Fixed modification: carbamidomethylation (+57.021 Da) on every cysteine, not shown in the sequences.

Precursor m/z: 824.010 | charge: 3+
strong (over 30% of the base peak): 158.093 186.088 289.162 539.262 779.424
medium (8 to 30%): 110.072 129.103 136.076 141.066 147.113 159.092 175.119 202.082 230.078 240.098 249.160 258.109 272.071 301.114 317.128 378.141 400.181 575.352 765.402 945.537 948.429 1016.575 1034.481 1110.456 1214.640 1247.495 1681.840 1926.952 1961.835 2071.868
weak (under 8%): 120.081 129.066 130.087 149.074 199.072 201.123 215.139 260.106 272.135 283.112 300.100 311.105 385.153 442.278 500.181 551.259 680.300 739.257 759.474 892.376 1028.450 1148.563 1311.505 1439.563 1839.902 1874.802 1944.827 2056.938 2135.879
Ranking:
  NAMQSGTNNIQHW[+31.9898]EM[+15.9949]EFDNR | low
Fragment ions: 175.119 y1, 289.162 y2, 551.259 y4, 680.300 y5, 1311.505 y9, 1439.563 y10, 186.088 b2, 317.128 b3, 272.135 y2-NH3, 892.376 y7-CH4SO, 1110.456 y8-CH4SO, 1874.802 y15-CH4SO, 1961.835 y16-CH4SO, 2135.879 y17-H2O, 300.100 b3-NH3, 158.093 a2, 110.072 imm H, 120.081 imm F, 159.092 imm W

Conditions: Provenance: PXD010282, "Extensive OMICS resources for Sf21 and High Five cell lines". Species in the dataset: Spodoptera frugiperda and Trichoplusia ni. Sample details: strain: Sf21; material: cells; extract: tryptic peptides, high pH reversed-phase prefractionated; method: MaxQuant Andromeda peak list, HCD FTMS. The peptides result from digestion with trypsin. These are deconvoluted peaks, so an ion of higher charge, the precursor included, can appear at its 1+ m/z.